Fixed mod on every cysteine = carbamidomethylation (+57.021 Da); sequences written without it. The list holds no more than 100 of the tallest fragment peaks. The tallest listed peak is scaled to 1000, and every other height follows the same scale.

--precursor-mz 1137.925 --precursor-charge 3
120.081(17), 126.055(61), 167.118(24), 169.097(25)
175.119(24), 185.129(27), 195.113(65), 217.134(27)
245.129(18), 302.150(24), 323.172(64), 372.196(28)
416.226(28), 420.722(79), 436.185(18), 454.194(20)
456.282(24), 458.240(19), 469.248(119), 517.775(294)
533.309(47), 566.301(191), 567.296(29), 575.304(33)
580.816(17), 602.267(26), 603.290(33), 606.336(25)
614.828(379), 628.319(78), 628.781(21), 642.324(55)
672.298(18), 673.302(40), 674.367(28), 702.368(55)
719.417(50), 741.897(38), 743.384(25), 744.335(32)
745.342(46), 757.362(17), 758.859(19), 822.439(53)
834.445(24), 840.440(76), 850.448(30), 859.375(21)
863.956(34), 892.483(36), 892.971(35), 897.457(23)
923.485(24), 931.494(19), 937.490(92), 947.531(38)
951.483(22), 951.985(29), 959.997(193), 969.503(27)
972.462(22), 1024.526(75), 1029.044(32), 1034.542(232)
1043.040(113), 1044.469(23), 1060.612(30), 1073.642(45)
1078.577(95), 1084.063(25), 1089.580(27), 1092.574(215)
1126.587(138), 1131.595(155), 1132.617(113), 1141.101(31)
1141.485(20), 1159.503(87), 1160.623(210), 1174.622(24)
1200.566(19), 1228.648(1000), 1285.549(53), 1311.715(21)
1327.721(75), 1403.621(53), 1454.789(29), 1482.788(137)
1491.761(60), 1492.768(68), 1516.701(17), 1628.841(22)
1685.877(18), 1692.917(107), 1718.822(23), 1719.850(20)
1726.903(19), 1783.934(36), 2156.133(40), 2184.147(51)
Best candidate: GPRGPYPPGPLAPPQPFGPGFVPPPPPPPYGPGR - strong, 90%
Modified residues: none
Formula: C166H235N41O38
Calculated mass: 3410.7717 Da
Matched intensity: 67%
Bond coverage: 15 of 33
Order not shown by the fragments: G1-Y6, P7-L11, P13-Q15, P16-F17, P19-G20, P28-G33
Peak identities: 1228.648 = y12, 614.828 = y12(2+), 517.775 = y10(2+), 1034.542 = y10, 1092.574 = b22(2+), 1160.623 = b12, 566.301 = y11(2+), 1131.595 = y11, 1126.587 = y22(2+), 1482.788 = b15, 469.248 = y9(2+), 1043.040 = b21(2+), 937.490 = y9, 420.722 = y8(2+), 628.319 = b6, 840.440 = y8, 1327.721 = y13, 195.113 = int PP, 323.172 = int PPQ, 2184.147 = b22, 533.309 = int PPGPLA, 2156.133 = a22, 741.897 = b15(2+), 1783.934 = b18, 863.956 = b17(2+), 603.290 = int PFGPGF, 1141.101 = b23(2+), 1454.789 = a15, 567.296 = int PPQPF, 372.196 = y7(2+), 969.503 = b20(2+), 185.129 = int LA, 1089.580 = b11, 217.134 = int PF-CO, 1084.063 = b22-NH3(2+), 743.384 = y7, 169.097 = int AP, 175.119 = y1, 302.150 = int PFG, 167.118 = int PP-CO, 1726.903 = b17, 245.129 = int PF, 1685.877 = y17, 580.816 = b12(2+), 120.081 = immonium F

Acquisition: Sample source (organism): Homo sapiens. Sample conditions: material: stimulated saliva; extract: LysC and trypsin digest; method: nano-LC C18 reversed phase, Q Exactive HF, top12 DDA HCD. Peptides were produced with trypsin as the protease. Fragmentation method: HCD.